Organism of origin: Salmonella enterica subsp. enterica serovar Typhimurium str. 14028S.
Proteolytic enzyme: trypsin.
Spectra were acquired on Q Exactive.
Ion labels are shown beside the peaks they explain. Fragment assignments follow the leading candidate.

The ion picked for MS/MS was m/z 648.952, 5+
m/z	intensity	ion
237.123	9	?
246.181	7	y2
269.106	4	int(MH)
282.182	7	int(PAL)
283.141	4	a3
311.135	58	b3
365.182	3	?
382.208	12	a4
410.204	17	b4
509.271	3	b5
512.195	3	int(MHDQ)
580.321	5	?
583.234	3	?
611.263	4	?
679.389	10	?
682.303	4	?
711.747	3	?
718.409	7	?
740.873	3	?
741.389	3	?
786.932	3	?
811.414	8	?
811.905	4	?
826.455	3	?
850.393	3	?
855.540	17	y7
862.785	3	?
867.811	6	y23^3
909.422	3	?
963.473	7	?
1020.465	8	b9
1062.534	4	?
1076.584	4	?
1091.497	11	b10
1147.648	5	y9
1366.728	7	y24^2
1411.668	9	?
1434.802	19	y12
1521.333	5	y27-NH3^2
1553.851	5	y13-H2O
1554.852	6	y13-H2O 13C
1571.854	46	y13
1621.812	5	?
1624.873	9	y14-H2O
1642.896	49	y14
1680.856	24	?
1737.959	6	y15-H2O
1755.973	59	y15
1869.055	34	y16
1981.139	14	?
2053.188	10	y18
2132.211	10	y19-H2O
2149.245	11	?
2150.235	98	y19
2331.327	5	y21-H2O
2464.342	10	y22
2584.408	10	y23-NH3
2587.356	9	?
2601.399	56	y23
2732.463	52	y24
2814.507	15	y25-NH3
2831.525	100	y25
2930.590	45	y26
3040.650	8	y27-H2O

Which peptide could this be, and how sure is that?
1. (-17.03)-QAQVVMHDQAPALIIAHSTVYEPVRKEVK (0.99)

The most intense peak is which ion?
mz=2831.525; ion=y25; description=the last 25 residues (VMHDQAPALIIAHSTVYEPVRKEVK), charge 1+

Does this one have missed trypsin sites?
Yes: after R25 and K26 (2 in all).

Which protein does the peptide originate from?
Dipeptide transport protein (dppA, A0A0F6B8B4, Salmonella typhimurium), residues 489 to 517; number of other genes with the same peptide: 15.